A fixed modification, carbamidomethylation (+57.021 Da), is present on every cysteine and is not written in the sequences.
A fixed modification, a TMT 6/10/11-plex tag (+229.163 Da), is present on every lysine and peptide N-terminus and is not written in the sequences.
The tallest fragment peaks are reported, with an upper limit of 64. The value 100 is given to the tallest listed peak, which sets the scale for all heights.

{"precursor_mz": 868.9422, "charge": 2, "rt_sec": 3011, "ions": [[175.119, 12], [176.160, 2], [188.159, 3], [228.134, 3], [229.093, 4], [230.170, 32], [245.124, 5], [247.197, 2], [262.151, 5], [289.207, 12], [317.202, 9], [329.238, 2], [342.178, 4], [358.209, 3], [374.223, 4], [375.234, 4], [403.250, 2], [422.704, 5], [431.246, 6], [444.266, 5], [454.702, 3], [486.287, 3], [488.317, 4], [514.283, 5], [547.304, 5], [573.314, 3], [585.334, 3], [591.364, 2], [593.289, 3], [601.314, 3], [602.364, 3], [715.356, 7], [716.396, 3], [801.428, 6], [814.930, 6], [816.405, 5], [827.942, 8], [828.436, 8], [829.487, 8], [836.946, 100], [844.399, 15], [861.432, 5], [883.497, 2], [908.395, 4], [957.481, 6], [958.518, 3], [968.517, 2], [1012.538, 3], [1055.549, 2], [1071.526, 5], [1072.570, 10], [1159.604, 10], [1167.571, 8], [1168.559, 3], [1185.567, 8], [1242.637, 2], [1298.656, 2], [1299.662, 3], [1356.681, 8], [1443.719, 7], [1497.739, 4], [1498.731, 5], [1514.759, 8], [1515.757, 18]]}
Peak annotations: [(175.119, "y1"), (262.151, "y2"), (375.234, "y3"), (488.317, "y4"), (602.364, "y5"), (716.396, "y6"), (829.487, "y7"), (1072.570, "y9"), (1159.604, "y10"), (317.202, "b1"), (374.223, "b2"), (431.246, "b3"), (908.395, "b7"), (245.124, "y2-NH3"), (358.209, "y3-NH3"), (585.334, "y5-NH3"), (1055.549, "y9-NH3"), (1242.637, "y11-CH4SO"), (1299.662, "y12-CH4SO"), (1356.681, "y13-CH4SO"), (514.283, "b4-CH4SO"), (601.314, "b5-CH4SO"), (715.356, "b6-CH4SO"), (844.399, "b7-CH4SO"), (957.481, "b8-CH4SO"), (1071.526, "b9-CH4SO"), (1185.567, "b10-CH4SO"), (1298.656, "b11-CH4SO"), (289.207, "a1"), (403.250, "a3"), (836.946, "prec-CH4SO²⁺"), (342.178, "int(LNN)"), (230.170, "whole tag")]
Possible sequences: {"SGGM(+15.99)SNELNNIISR": 0.99}
Formula: C67[13C]4H122N21[15N]O26S; Calculated mass: 1735.8726 Da; Error: -1.6 ppm; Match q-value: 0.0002; Observed mass: 1735.870 Da

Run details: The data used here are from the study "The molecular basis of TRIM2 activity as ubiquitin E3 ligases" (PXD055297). Species listed for the study: Homo sapiens and Mus musculus. Sample details: method: TMT isobaric labelling, high pH reversed-phase fractionation, nanoLC-MS/MS DDA; fraction: fraction 10. For digestion, trypsin was used. Frag. method: HCD.